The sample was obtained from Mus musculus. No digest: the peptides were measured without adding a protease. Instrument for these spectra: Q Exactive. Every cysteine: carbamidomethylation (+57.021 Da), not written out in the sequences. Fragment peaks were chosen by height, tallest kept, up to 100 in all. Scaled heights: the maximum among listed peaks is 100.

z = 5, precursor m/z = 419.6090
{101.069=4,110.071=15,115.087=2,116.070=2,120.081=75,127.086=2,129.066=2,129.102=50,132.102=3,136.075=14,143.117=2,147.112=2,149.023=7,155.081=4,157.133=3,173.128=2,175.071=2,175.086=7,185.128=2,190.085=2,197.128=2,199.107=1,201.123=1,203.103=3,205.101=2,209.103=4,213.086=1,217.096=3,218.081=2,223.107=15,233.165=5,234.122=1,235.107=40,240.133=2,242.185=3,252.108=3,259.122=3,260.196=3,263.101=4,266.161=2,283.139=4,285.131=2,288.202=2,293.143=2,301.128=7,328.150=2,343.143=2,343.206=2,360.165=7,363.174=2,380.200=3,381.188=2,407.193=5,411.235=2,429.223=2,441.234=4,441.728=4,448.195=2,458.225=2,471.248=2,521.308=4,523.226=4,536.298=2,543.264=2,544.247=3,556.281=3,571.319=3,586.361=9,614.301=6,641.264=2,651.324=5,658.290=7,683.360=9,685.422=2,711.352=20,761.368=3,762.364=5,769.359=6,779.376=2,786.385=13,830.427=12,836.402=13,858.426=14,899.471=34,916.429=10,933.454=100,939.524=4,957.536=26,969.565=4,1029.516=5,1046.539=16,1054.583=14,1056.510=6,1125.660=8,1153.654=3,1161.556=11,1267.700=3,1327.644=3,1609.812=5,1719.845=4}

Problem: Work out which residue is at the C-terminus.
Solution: G, that is, glycine.

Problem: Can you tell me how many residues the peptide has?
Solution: Residues: 17.

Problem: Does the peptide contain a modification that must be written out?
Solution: Negative.

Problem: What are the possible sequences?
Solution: DFLKNHKYDPGQKYHFG
Certainty: 99%
Other contenders: none close

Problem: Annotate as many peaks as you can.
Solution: 110.071 = imm H, 120.081 = imm F, 127.086 = internal PG-CO, 136.075 = imm Y, 155.081 = internal PG, 213.086 = internal DP, 223.107 = y2, 235.107 = a2, 242.185 = internal LK, 252.108 = internal NH, 263.101 = b2, 266.161 = internal HK, 283.139 = internal PGQ, 285.131 = internal HF, 301.128 = internal YH, 360.165 = y3, 380.200 = internal KNH, 407.193 = internal KYD, 411.235 = internal PGQK, 429.223 = internal HKY, 448.195 = internal YHF, 523.226 = y4, 543.264 = internal NHKY, 544.247 = internal HKYD, 651.324 = y5, 711.352 = internal PGQKYH, 779.376 = y6, 836.402 = y7, 916.429 = y8-NH3, 933.454 = y8, 1029.516 = b8-NH3, 1046.539 = b8, 1161.556 = b9

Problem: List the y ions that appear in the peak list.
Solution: y2, y3, y4, y5, y6, y7 and y8.

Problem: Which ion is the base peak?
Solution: m/z 933.454 is labelled y8, which refers to the last 8 residues (PGQKYHFG), charge 1+.

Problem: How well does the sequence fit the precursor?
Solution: The m/z calculates to 419.6097, so the error is -1.6 ppm.